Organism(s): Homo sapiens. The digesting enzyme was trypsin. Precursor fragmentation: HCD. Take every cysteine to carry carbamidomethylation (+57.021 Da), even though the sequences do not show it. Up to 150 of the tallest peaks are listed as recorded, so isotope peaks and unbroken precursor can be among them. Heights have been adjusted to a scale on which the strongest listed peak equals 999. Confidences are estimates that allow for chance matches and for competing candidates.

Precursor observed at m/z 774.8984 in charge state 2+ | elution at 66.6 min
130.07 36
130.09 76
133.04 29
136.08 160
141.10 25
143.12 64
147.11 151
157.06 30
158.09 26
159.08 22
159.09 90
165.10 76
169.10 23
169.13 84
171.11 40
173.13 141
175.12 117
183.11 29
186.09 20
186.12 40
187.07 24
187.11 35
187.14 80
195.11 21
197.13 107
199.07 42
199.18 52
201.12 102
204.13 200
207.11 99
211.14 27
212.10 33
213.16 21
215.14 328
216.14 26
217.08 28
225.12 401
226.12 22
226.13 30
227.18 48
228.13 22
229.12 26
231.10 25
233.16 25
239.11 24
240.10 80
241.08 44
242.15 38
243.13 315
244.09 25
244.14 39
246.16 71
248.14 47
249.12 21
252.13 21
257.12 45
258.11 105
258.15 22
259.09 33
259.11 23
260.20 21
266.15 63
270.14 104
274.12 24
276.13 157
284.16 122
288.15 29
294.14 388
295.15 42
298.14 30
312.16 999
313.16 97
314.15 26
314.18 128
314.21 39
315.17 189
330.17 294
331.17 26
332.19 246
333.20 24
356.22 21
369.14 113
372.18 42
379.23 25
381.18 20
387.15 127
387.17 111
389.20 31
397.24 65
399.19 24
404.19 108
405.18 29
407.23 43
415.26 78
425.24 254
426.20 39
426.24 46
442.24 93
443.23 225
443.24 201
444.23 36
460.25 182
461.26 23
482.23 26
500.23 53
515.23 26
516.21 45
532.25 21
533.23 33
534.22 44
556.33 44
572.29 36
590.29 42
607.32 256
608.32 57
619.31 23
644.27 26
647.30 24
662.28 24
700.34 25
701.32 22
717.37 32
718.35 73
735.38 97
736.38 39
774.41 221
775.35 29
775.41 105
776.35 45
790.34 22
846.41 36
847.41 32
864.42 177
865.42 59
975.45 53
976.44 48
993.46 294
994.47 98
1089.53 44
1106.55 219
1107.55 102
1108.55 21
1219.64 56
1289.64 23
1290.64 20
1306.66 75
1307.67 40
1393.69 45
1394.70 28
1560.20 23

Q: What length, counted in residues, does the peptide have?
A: 13 amino acid residues.

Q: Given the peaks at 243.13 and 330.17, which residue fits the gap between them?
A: gap=87.04; residue=serine (S); residue mass=87.03

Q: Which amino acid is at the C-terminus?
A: The residue is lysine (K).

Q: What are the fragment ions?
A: y1 +K (147.11), y2 +G (204.13), y3 +Q (332.19), y4 +Q (460.25), y5 +F (607.32), y6 +Q (735.38), y7 +E (864.42), y8 +E (993.46), y9 +L (1106.55), y10 +L (1219.64), y11 +S (1306.66), y12 +S (1393.69), b2 +(ac)-IS (243.13), b3 +S (330.17), b5 +LL (556.33), y1-NH3 (130.09), y2-H2O (186.12), y2-NH3 (187.11), y3-H2O (314.18), y3-NH3 (315.17), y4-H2O (442.24), y4-NH3 (443.23), y5-NH3 (590.29), y6-NH3 (718.35), y7-H2O (846.41), y8-H2O (975.45), y8-NH3 (976.44), y11-NH3 (1289.64), b2-H2O (225.12), b3-H2O (312.16), b4-H2O (425.24), a2 (215.14), int. QG-CO (158.09), int. SL-CO (173.13), int. SL-H2O (183.11), int. QG (186.09), int. LL-CO (199.18), int. SL (201.12), int. LL (227.18), int. EE-CO (231.10), int. EQ-H2O (240.10), int. EE-H2O (241.08), int. QF-CO (248.14), int. QQ (257.12), int. EQ (258.11), int. EE (259.09), int. SSL-H2O (270.14), int. QF (276.13), int. SSL (288.15), int. QQG (314.15), int. SLL (314.21), int. LLE (356.22), int. EEQ-H2O (369.14), int. LEE (372.18), int. EEQ (387.15), int. EQF-H2O (387.17), int. QFQ (404.19), int. EQF (405.18), int. LEEQ (500.23), int. QFQQ (532.25), int. EQFQ (533.23), int. EEQF (534.22), a2 iso1 (216.14), b2-H2O iso1 (226.13), b2 iso1 (244.14), b3-H2O iso1 (313.16), b3 iso1 (331.17), y3 iso1 (333.20), b4-H2O iso1 (426.24), y4-NH3 iso1 (444.23), y4 iso1 (461.26), y5 iso1 (608.32), y6 iso1 (736.38), y7-H2O iso1 (847.41), y7 iso1 (865.42), y8 iso1 (994.47), y9 iso1 (1107.55), y9 iso2 (1108.55), y11-NH3 iso1 (1290.64), y11 iso1 (1307.67), y12 iso1 (1394.70)

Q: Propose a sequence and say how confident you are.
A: (ac)-ISSLLEEQFQQGK
Confidence: 99%

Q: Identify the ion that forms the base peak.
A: The peak at m/z 312.16 comes from b3-H2O, that is, the first 3 residues (ISS), charge 1+ after loss of water.

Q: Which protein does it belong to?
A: Small ribosomal subunit protein eS8 (RPS8, P62241), residues 158 to 170.

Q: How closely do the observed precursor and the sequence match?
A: Error in ppm: -0.6 (calculated m/z 774.8988).

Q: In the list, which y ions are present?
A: y1, y2, y3, y4, y5, y6, y7, y8, y9, y10, y11 and y12.